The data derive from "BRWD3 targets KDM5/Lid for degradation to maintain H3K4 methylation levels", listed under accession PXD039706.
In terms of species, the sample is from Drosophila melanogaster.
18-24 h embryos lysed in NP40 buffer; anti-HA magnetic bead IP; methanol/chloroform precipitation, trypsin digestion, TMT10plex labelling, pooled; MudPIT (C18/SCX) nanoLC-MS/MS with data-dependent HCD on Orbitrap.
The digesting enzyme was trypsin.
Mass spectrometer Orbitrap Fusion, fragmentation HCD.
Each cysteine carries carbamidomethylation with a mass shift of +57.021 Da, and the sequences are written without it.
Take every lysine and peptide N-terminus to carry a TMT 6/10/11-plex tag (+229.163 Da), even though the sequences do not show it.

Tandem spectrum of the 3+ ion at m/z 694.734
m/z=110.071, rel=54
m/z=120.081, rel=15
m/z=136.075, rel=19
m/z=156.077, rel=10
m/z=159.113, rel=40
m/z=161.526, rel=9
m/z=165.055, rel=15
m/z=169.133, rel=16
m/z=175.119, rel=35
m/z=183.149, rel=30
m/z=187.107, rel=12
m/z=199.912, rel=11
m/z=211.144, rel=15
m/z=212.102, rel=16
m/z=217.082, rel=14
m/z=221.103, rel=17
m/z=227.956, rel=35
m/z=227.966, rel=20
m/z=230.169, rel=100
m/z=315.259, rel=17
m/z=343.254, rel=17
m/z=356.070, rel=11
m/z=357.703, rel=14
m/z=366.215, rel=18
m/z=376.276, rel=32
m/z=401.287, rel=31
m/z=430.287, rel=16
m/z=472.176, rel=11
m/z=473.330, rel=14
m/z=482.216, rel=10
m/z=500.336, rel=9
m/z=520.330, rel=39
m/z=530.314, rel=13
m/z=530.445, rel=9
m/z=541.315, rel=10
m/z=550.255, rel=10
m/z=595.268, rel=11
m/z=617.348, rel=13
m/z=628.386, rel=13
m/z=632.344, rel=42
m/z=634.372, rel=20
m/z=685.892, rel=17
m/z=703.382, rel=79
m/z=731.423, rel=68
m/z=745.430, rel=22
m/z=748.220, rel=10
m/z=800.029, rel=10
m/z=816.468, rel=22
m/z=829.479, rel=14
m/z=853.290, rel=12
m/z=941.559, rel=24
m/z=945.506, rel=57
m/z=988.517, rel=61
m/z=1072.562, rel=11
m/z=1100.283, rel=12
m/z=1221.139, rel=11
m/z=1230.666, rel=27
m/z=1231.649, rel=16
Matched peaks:
- 376.276: y(1)
- 520.330: y(3)
- 634.372: y(4)
- 731.423: y(5)
- 366.215: y(5)++
- 941.559: y(7)
- 343.254: b(1)
- 430.287: b(2)
- 703.382: b(5)
- 816.468: b(6)
- 945.506: b(7)
- 617.348: y(4)-NH3
- 357.703: y(5)-NH3++
- 315.259: a(1)
- 230.169: cleaved tag
Match: LSSGELEPVPLPNSGK
Assignment confidence: confident, 99%
Chemical formula: C87[13C]8H158N20[15N]2O29
Calculated mass: 2081.1774 Da
Cleavages seen: 10 of 15
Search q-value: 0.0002
Protein: Leucine-rich PPR motif-containing protein, mitochondrial (bsf, Q9VJ86)
Organism: Drosophila melanogaster
Neutral mass: 2081.180 Da